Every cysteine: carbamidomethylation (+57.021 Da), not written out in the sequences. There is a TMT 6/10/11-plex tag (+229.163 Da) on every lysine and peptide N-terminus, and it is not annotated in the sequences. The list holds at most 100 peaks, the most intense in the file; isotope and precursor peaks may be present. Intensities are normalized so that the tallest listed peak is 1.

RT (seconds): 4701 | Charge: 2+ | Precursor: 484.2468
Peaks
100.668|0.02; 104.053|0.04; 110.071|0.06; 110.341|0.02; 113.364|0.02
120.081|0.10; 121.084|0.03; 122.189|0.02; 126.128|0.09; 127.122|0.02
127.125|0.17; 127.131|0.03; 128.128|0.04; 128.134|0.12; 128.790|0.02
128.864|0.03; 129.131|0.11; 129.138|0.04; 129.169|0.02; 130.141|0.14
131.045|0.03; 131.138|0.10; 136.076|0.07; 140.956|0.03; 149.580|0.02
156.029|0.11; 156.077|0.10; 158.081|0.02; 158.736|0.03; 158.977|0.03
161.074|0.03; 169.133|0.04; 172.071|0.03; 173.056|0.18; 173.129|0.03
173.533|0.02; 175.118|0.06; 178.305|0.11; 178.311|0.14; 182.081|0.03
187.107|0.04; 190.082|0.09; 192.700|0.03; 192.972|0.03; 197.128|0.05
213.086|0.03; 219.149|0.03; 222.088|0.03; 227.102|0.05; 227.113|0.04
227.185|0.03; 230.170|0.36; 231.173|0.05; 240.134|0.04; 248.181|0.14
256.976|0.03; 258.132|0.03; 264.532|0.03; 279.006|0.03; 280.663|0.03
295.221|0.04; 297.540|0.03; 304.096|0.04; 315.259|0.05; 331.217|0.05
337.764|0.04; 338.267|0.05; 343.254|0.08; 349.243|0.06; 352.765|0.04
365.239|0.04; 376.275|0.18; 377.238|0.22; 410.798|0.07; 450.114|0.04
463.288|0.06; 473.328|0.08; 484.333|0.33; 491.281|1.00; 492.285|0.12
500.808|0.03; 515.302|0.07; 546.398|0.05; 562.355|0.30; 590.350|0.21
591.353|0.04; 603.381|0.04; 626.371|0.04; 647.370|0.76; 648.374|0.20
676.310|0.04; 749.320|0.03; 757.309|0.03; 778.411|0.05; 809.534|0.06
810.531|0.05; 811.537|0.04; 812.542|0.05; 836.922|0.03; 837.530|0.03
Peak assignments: y2 +NG at 190.082; b1 +F at 377.238; b2 +N at 491.281; b3 +V at 590.350; b4 +G at 647.370; b5 +M at 778.411; y2-H2O at 172.071; y2-NH3 at 173.056; y3-NH3 at 304.096; a1 at 349.243; a2 at 463.288; a3 at 562.355; imm. M at 104.053; imm. F at 120.081; cleaved tag at 230.170; reporter at 126.128; reporter at 127.122; reporter at 127.125; reporter at 127.131; reporter at 128.128; reporter at 128.134; reporter at 129.131; reporter at 129.138; reporter at 130.141; reporter at 131.138; imm. F 13C at 121.084; cleaved tag 13C at 231.173; b2 13C at 492.285; b3 13C at 591.353; b4 13C at 648.374
Candidates, best first:
#1 FNVGMNG	strong, 90%
Chemical formula: C39[13C]4H67N10[15N]O12S; Calculated monoisotopic mass: 966.4796 Da; Matched intensity: 58%; Protein match: Endoplasmic reticulum aminopeptidase 1 (Erap1, Q9EQH2); Species: Mus musculus; Neutral mass: 966.479 Da; Termini: one end was not made by the enzyme

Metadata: organism=Mus musculus. Gnotobiotic mice were colonized with a bacterial consortium, a fungal consortium, both, or kept germ-free to study how gut fungi change the host proteome. Jejunal tissue was analysed with TMT 6-plex labelling, with several samples mixed in each run. Recorded for this sample: material: jejunal tissue. Protease used: trypsin. The spectra come from Orbitrap Fusion Lumos, and fragmentation was by HCD.